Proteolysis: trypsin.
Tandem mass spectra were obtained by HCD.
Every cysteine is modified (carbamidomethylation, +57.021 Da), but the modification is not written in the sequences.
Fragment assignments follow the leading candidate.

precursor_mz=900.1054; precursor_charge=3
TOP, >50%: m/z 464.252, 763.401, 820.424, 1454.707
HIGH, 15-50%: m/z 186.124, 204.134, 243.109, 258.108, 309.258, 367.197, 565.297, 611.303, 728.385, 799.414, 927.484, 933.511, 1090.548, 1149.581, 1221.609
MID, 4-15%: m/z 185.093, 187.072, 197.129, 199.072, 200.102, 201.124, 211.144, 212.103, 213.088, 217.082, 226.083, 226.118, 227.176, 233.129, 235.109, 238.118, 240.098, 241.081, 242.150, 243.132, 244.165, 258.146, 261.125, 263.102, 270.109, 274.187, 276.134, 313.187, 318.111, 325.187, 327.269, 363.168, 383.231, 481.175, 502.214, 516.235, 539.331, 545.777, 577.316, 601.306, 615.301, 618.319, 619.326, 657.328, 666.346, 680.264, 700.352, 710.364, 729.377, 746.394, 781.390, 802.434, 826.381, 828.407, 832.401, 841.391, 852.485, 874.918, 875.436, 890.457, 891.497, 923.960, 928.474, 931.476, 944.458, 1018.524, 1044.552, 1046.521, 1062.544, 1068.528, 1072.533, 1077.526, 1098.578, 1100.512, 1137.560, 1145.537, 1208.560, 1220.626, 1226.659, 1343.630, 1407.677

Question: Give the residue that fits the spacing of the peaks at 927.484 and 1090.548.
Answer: The residue matching the gap of 163.064 is tyrosine (Y), residue mass 163.063.

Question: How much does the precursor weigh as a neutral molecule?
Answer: Taking the proton mass 1.00728 off the m/z and then multiplying by 3 gives 2697.294 Da.

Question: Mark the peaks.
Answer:
- 186.124: y2-H2O
- 187.072: internal GE
- 199.072: internal TN[Deamidated]-H2O
- 200.102: internal AQ
- 201.124: b2
- 204.134: y2
- 217.082: internal TN[Deamidated]
- 227.176: internal LL
- 233.129: internal PY-CO
- 258.108: internal ADA
- 261.125: internal PY
- 313.187: internal LAQ
- 318.111: internal MAD
- 363.168: internal AQY
- 367.197: y3
- 464.252: y4
- 481.175: internal YMAD
- 502.214: b5
- 565.297: y5
- 615.301: b6
- 666.346: y6
- 710.364: b7-H2O
- 728.385: b7
- 763.401: y7
- 799.414: b8
- 820.424: y8
- 927.484: b9
- 933.511: y9
- 1044.552: y10-H2O
- 1062.544: y10
- 1072.533: b10-H2O
- 1090.548: b10
- 1149.581: y11
- 1220.626: y12

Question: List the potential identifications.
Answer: VTN[Deamidated]GELLAQYMADAASELGPTTPYGK
P(correct): 0.99